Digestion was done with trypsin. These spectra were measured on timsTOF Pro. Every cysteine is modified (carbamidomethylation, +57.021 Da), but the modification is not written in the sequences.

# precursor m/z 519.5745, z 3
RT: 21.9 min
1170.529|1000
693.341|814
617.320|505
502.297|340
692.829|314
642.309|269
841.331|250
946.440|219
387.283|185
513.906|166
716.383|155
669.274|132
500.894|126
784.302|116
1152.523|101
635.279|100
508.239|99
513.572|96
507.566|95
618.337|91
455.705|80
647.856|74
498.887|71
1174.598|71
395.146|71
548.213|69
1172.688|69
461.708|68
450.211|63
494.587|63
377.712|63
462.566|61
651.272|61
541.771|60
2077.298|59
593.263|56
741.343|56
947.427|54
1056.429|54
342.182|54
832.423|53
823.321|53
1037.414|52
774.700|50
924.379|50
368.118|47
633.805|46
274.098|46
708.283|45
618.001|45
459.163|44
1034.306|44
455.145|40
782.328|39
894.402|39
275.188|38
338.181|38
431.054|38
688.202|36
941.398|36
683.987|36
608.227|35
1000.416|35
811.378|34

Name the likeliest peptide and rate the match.
GDTISHDDVDDLVR
Estimated confidence: confident, 99%

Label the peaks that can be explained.
502.30 -> y4; 617.32 -> y5; 716.38 -> y6; 946.44 -> y8; 1170.53 -> y10; 642.31 -> y11++; 692.83 -> y12++; 274.10 -> b3; 841.33 -> b8; 1152.52 -> y10-H2O; 633.81 -> y11-NH3++; 741.34 -> y13-H2O++; 593.26 -> b6-H2O; 708.28 -> b7-H2O; 823.32 -> b8-H2O; 1037.41 -> b10-H2O; 513.57 -> prec-H2O+++; 513.91 -> prec-NH3+++; 338.18 -> int(ISH); 368.12 -> int(HDD); 455.15 -> int(SHDD)

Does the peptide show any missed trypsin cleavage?
Missed cleavages: none.

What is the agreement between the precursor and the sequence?
Taking 519.5778 as the calculated m/z, the error equals -6.3 ppm.